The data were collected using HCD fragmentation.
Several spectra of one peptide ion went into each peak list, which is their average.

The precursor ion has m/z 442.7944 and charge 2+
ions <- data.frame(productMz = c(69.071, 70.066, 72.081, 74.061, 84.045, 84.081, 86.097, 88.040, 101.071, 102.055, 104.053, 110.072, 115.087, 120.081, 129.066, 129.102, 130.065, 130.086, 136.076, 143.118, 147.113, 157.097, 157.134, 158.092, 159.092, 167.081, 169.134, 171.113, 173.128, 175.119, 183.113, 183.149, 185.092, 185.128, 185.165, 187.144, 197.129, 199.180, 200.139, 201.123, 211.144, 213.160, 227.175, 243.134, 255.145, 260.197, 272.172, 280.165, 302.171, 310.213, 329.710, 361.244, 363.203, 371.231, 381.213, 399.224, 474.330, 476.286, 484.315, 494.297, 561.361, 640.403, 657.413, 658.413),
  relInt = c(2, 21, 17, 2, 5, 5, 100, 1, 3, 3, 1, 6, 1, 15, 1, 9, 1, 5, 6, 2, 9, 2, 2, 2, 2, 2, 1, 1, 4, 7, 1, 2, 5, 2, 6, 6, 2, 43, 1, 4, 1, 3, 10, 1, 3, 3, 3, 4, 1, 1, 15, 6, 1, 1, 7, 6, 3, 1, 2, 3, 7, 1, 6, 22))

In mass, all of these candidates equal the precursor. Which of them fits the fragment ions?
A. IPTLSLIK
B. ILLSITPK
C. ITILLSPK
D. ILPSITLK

Answer: D
How many b and y ions match? 3 for A, 4 for B, 1 for C and 8 for D.

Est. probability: 99%
Fragment annotation: 147.113 y1 | 260.197 y2 | 361.244 y3 | 474.330 y4 | 561.361 y5 | 658.413 y6 | 329.710 y6^2 | 227.175 b2 | 129.102 y1-H2O | 130.086 y1-NH3 | 640.403 y6-H2O | 199.180 a2 | 157.097 internal-PS-CO | 167.081 internal-PS-H2O | 173.128 internal-SI-CO | 183.113 internal-SI-H2O | 183.149 internal-LP-CO | 185.092 internal-PS | 201.123 internal-SI | 211.144 internal-LP | 302.171 internal-SIT | 399.224 internal-PSIT | 70.066 imm P | 74.061 imm T | 84.081 imm K-NH3 | 86.097 imm L/I